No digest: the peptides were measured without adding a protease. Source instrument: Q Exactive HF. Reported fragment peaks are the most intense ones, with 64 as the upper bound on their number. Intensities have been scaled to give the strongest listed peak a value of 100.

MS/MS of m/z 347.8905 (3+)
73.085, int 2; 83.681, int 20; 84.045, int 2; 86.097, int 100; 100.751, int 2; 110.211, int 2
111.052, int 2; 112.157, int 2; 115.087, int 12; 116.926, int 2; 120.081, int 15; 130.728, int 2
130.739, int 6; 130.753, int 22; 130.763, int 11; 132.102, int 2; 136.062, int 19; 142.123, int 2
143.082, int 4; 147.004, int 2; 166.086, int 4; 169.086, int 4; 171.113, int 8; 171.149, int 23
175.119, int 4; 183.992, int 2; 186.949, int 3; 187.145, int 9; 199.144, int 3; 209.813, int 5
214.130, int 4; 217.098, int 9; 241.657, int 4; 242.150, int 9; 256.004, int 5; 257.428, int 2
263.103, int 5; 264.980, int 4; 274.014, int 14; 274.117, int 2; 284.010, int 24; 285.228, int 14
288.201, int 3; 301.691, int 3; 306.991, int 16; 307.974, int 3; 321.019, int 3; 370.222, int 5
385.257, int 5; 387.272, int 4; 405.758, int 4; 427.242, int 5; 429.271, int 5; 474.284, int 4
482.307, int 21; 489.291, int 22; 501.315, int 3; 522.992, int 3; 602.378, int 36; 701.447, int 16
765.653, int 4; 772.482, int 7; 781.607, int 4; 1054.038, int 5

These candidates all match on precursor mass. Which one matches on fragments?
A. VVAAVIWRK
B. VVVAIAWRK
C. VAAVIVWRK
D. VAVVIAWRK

Answer: A
Tally of matched b and y ions: 6 for A, 2 for B, 4 for C and 3 for D.

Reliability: 0.99
Ion assignments:
86.097	L/I immonium
602.378	y4
171.149	a2
489.291	y3
701.447	y5
242.150	int. VAA
772.482	y6
199.144	b2
301.691	y4^2